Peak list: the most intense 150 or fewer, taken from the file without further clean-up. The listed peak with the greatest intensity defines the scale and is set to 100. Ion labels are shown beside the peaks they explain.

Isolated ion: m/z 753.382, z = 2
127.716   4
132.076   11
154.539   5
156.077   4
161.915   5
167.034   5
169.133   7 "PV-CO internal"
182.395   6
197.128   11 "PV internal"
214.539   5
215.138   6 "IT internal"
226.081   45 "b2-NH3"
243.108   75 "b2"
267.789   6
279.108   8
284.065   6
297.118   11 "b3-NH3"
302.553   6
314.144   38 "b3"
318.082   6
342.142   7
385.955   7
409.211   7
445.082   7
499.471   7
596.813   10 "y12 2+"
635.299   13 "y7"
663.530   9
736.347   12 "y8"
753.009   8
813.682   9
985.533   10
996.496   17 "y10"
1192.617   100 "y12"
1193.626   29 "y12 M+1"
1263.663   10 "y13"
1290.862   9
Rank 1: NQAPVFITGESGTGK - good
Mods: none
Calculated mass: 1504.7522 Da
Share of listed intensity explained: 71%
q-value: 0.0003
Protein match: Sigma-54-dependent Fis family transcriptional regulator (THSYN_00895, A0A2K8U2A0)
Position in protein: 158-172
Taxon: Candidatus Thiodictyon
Neutral mass: 1504.749 Da

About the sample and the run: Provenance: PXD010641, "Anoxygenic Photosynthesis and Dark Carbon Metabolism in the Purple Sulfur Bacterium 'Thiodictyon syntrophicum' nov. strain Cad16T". The sample originates from Candidatus Thiodictyon syntrophicum str. Cad16. Sample conditions: strain: Cad16T; genome: GCA_002813775.1; material: cells from in situ dialysis bag culture; medium: autotrophic Pfennig's medium II; setting: Lake Cadagno chemocline, in situ. Cleavage enzyme: trypsin. Fragmentation was carried out by HCD, with Q Exactive as the instrument.